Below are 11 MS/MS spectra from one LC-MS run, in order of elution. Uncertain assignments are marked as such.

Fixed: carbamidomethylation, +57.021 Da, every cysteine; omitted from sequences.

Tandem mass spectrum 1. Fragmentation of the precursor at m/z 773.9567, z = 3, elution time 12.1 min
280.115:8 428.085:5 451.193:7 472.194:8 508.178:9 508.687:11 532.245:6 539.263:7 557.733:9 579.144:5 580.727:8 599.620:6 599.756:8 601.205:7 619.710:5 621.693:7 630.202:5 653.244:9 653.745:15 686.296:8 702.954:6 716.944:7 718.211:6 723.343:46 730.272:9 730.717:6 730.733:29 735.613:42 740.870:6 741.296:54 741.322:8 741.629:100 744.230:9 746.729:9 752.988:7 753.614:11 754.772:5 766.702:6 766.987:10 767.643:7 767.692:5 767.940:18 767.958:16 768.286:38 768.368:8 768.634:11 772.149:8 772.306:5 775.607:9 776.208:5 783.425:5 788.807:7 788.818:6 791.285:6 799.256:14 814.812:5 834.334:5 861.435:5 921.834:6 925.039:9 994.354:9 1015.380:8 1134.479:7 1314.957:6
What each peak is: y5+ = 539.26, y7+ +PS = 723.34, y11++ = 653.24, y13++ +RD = 788.82, y18+++ = 735.61, b6+ = 744.23, b8+ +RD = 1015.38, b8++ = 508.18, b11++ +Y(ph)SD = 730.73, b12++ +H = 799.26, p-H3PO4+++ = 741.30, p-H2O+++ = 767.96, p-NH3+++ = 768.29, p-H3PO4+++ isotope = 741.63
Sequence: DGY(ph)GRDRDY(ph)SDHPSGGSYR
Probability correct: 0.85
Alternative assignments: none of these [0.15]
Modifications: phosphorylation on Y3 and phosphorylation on Y9; Matched intensity: 51%; Backbone bonds with an ion: 6 of 18

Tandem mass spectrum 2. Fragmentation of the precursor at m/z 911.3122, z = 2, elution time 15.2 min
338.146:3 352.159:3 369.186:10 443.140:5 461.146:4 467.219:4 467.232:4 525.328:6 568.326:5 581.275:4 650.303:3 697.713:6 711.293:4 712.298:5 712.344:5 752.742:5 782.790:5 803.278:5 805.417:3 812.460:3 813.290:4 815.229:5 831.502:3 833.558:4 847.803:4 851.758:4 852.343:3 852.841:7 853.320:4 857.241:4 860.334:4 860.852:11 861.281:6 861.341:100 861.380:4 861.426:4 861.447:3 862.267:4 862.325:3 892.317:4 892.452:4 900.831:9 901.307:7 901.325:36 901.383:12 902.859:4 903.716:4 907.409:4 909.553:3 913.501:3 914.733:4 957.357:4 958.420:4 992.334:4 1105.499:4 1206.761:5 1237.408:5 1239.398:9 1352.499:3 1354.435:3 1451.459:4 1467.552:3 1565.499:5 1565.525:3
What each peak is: y8+ = 958.42, b4+ = 461.15, y11-NH3++ = 752.74, b4-H2O+ = 443.14, p-H3PO4++ = 862.33
Sequence: GDQCCY(ph)SHS(ph)PPTPR
Probability correct: 0.50
Alternative assignments: none of these [0.50]

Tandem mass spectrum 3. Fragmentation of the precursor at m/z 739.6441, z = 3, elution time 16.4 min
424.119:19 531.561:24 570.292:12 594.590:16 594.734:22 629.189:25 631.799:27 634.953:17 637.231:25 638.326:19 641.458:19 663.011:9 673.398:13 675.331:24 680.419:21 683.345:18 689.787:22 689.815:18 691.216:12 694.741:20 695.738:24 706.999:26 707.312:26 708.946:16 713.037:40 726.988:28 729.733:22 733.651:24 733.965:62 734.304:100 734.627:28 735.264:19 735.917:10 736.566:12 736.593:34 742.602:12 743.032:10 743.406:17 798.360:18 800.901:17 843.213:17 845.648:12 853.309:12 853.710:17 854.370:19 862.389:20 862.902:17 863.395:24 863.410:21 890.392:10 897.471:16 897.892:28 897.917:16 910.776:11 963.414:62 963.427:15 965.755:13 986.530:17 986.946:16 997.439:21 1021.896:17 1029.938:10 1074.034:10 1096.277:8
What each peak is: y6+ = 743.41, y12++ = 798.36, y13++ +Q = 862.39, y14++ +A = 897.89, y15++ +M = 963.41, b16++ = 1021.90, p-NH3+++ = 733.97, p-NH3+++ isotope = 734.30
Sequence: CMMAQY(ph)NRHDSPEDVKR
Probability correct: 0.85
Alternative assignments: CMMAQYNRHDS(ph)PEDVKR [0.05]
The site of the modification is ambiguous.
Modifications: phosphorylation on Y6; Matched intensity: 24%; Backbone bonds with an ion: 6 of 16

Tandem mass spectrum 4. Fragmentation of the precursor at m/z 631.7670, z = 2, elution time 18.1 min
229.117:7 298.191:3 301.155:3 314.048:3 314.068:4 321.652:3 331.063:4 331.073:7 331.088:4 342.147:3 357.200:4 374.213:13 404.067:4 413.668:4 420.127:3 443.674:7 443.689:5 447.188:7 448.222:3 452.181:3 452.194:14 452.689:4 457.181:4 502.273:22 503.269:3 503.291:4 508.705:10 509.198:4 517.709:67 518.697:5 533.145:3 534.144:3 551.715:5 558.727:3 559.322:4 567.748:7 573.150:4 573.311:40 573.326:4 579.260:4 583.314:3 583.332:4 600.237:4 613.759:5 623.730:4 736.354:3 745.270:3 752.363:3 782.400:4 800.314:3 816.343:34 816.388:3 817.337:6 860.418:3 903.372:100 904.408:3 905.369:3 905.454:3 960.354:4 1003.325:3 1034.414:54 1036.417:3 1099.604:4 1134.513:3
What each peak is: y3+ +AQR = 374.21, y4+ +Q = 502.27, y5+ +A = 573.31, y6+ +Y(ph) = 816.34, y7+ +S = 903.37, y7++ = 452.19, y8+ +M = 1034.41, y8++ = 517.71, b2+ +EV = 229.12, b4+ +MS = 447.19, b8+ = 960.35, y7-NH3++ = 443.67, y8-H2O++ = 508.71, y8-NH3++ = 509.20, y9-NH3++ = 558.73, b3-H2O+ = 342.15, int. MSY(ph)A = 533.15
Sequence: EVMSY(ph)AQAQR
Probability correct: 0.99
Alternative assignments: none
Modifications: phosphorylation on Y5; Matched intensity: 69%; Backbone bonds with an ion: 7 of 9

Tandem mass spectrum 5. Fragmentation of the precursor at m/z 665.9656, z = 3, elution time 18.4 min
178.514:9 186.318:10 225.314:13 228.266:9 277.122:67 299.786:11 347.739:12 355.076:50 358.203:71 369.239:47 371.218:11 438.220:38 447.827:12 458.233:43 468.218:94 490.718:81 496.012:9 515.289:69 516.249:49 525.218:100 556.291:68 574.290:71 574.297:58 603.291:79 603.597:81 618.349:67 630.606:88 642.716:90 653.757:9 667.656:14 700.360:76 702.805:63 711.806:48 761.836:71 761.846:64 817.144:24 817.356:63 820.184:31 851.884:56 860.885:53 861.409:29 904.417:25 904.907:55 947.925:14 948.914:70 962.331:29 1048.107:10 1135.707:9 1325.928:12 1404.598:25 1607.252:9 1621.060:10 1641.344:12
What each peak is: y12++ = 711.81, y16++ = 904.42, y17++ +S = 947.93, b6+ = 574.29, b9+ +EGG = 817.36, b16++ = 860.89, y12-H2O+ = 1404.60, y12-H2O++ = 702.81, y15-H2O++ = 851.88
Sequence: TSSAQVEGGVHSLHSY(ph)EK
Probability correct: 0.90
Alternative assignments: none
Modifications: phosphorylation on Y16; Matched intensity: 18%; Backbone bonds with an ion: 5 of 17

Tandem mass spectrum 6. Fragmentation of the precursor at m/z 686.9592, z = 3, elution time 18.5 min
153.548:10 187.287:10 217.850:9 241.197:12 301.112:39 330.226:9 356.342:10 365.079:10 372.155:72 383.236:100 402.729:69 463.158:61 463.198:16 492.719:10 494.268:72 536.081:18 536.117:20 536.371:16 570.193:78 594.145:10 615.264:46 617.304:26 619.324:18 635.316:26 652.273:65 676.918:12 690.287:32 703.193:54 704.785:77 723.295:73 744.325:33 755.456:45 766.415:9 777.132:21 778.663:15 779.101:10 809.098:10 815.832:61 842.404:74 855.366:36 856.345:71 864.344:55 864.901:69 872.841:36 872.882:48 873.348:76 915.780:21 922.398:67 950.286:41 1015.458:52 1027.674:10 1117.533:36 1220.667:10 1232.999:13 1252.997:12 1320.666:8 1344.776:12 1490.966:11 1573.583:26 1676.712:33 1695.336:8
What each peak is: y3+ +HVK = 383.24, y14++ = 815.83, y15++ +N = 872.84, b6+ = 615.26, y4-NH3+ = 494.27, y15-NH3++ = 864.34, int. NGE = 301.11
Sequence: SQVNGEAGSY(ph)EMTNQHVK
Probability correct: 0.85
Alternative assignments: none of these [0.15]
Modifications: phosphorylation on Y10; Matched intensity: 19%; Backbone bonds with an ion: 4 of 17

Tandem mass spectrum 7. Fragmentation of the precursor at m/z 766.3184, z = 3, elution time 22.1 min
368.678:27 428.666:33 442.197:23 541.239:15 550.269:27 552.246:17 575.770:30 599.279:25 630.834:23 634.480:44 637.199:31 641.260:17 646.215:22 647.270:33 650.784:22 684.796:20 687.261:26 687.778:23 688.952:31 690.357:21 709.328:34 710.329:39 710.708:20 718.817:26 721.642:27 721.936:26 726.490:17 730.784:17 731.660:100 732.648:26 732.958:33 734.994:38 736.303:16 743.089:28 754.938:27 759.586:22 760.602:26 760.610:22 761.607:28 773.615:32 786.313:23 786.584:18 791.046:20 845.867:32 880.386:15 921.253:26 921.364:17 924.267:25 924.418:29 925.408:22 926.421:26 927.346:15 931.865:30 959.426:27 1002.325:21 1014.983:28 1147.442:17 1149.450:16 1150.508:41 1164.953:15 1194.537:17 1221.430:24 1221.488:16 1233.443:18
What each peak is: y6+ = 709.33, y9+ +SGA = 924.42, y11+ +PE = 1150.51, y11++ = 575.77, b8+ = 1147.44, b10++ +PE = 687.26, b11++ +S = 730.78, b13-NH3++ = 786.31
Sequence: KIY(ph)QEEEM(ox)PESGAGSEFNR
Probability correct: 0.60
Alternative assignments: none of these [0.40]

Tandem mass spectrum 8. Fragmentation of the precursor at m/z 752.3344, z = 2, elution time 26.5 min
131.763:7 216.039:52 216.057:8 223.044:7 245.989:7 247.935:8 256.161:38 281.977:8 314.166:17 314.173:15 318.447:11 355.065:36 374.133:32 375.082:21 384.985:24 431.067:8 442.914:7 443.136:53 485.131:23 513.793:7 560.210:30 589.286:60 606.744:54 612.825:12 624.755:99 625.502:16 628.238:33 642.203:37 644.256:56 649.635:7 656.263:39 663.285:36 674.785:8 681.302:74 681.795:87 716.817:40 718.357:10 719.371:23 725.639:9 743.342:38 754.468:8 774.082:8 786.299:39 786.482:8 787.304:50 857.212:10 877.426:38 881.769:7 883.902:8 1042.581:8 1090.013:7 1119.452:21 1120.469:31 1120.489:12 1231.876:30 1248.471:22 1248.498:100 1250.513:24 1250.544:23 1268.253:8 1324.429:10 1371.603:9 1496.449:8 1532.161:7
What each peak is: y6+ = 718.36, y9+ +Y(ph)GT = 1119.45, y10+ +E = 1248.50, y10++ = 624.76, y11++ +I = 681.30, y12++ +A = 716.82, b3+ +AAI = 256.16, b5+ +EY(ph) = 628.24, b7+ +GT = 786.30, p-H2O++ = 743.34, int. AIE = 314.17, immonium Y(ph) = 216.04
Sequence: AAIEY(ph)GTEEDVVK
Probability correct: 0.99
Alternative assignments: none
Modifications: phosphorylation on Y5; Matched intensity: 34%; Backbone bonds with an ion: 6 of 12

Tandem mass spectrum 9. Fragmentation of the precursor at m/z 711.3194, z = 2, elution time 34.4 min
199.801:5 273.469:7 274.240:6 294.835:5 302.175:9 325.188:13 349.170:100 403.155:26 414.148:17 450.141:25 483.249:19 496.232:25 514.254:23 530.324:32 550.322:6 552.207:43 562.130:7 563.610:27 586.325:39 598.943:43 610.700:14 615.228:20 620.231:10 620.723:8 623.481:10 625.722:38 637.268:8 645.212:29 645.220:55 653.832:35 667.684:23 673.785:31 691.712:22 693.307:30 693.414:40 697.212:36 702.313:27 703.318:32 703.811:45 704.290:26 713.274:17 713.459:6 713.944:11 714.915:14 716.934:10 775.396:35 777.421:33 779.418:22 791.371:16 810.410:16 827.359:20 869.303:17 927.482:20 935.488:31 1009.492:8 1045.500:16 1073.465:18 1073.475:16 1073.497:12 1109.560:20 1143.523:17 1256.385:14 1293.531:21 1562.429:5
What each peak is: y3+ +SDK = 349.17, y4+ +F = 496.23, y7+ +PLA = 777.42, b4+ = 645.22, b8+ = 1073.47, p-H2O++ = 702.31
Sequence: RNY(ph)MPLAFSDK
Probability correct: 0.90
Alternative assignments: none
Modifications: phosphorylation on Y3; Matched intensity: 18%; Backbone bonds with an ion: 3 of 10

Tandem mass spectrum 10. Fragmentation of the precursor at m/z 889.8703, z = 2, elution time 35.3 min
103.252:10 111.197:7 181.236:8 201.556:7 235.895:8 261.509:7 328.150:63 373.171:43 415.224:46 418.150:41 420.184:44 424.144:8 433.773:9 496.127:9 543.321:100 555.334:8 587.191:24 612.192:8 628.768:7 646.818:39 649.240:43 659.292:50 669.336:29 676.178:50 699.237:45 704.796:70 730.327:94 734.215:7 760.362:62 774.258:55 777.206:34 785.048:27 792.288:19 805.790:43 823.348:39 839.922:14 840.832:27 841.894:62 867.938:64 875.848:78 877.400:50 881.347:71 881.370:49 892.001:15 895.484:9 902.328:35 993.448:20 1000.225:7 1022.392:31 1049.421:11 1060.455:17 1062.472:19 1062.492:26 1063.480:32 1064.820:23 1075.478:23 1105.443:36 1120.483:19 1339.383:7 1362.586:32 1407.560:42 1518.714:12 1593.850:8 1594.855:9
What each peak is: y2+ +Y(ph)R = 418.15, y4+ +QL = 659.29, y5+ +A = 730.33, y6+ +F = 877.40, y8+ +GQ = 1062.47, b4+ = 373.17, b7+ +TY(ph)G = 774.26, b8+ +Q = 902.33, b6-H2O+ = 699.24, p-NH3++ = 881.35
Sequence: SGDITY(ph)GQFAQLY(ph)R
Probability correct: 0.85
Alternative assignments: SGDIT(ph)YGQFAQLY(ph)R [0.05]
The site of the modification is ambiguous.
Modifications: phosphorylation on Y6 and phosphorylation on Y13; Matched intensity: 25%; Backbone bonds with an ion: 7 of 13

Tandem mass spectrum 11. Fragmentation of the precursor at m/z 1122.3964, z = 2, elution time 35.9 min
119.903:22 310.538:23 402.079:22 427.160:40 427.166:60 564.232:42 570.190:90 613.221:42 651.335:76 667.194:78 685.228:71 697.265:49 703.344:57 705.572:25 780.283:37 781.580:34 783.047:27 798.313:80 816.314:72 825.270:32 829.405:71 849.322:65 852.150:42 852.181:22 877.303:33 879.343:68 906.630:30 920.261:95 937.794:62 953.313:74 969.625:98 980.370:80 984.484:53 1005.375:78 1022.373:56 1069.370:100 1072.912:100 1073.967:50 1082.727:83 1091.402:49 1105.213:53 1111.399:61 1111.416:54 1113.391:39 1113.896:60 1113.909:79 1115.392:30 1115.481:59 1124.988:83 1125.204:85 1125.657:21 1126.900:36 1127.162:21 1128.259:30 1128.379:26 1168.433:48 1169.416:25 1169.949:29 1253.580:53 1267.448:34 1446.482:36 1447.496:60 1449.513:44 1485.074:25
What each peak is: y7+ = 849.32, y8+ +M = 980.37, y9+ +M = 1111.40, y10+ +G = 1168.43, y12+ +DY = 1446.48, y13++ +L = 780.28, y17++ = 1005.38, b5+ = 570.19, b6+ +D = 685.23, b7+ +L = 798.31, b6-H2O+ = 667.19, b10-H2O+ = 1115.39, p-H2O++ = 1113.39, p-NH3++ = 1113.90, y12+ isotope = 1447.50
Sequence: SM(ox)GYDDLDYGMMSDY(ph)GTAR
Probability correct: 0.90
Alternative assignments: none
Modifications: oxidation on M2 and phosphorylation on Y15; Matched intensity: 27%; Backbone bonds with an ion: 8 of 18

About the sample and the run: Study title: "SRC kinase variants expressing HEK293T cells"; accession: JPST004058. The sample analysed here came from Homo sapiens. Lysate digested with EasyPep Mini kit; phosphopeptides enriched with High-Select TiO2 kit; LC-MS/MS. Recorded for this sample: strain: HEK293T; material: cell lysate; extract: TiO2 phosphopeptide enrichment. The proteins had been digested by trypsin.